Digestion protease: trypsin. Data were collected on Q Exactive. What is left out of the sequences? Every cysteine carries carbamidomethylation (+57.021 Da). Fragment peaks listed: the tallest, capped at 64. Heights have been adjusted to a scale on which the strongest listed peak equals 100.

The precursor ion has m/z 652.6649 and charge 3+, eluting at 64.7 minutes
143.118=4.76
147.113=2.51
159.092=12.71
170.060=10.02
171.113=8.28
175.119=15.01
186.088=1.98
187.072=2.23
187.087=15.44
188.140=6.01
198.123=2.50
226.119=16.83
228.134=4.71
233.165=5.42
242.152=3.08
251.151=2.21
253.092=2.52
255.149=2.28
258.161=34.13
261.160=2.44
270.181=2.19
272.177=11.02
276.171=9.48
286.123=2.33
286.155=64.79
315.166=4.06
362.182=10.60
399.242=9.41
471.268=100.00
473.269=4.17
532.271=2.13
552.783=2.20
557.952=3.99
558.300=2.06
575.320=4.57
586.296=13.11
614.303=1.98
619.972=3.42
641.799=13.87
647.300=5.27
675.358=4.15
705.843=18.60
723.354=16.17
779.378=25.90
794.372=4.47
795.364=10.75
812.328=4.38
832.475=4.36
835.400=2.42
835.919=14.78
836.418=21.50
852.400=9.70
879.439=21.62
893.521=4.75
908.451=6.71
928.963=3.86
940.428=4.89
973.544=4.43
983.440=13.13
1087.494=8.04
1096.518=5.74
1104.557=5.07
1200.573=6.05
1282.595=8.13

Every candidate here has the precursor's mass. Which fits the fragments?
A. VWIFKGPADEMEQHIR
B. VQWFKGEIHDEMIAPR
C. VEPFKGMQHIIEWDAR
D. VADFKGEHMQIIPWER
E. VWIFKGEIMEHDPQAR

Chosen: E (VWIFKGEIMEHDPQAR). b and y ions matched in the spectrum: 9 for A, 4 for B, 2 for C, 5 for D and 17 for E.

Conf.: confident
Assignments: {"immonium W": 159.09, "y1": 175.12, "internal GE": 187.07, "internal PQ-CO": 198.12, "internal PQ": 226.12, "internal IF-CO": 233.17, "internal HD": 253.09, "a2": 258.16, "internal IF": 261.16, "internal FK": 276.17, "b2": 286.16, "internal KGE": 315.17, "y6(2+)": 362.18, "b3": 399.24, "y4": 471.27, "y5": 586.30, "y11(2+)": 641.80, "y12(2+)": 705.84, "y6": 723.35, "y13(2+)": 779.38, "y14(2+)": 835.92, "y14(2+)+i": 836.42, "y7": 852.40, "y15(2+)": 928.96, "b8": 973.54, "y8": 983.44, "y9": 1096.52, "y11": 1282.60}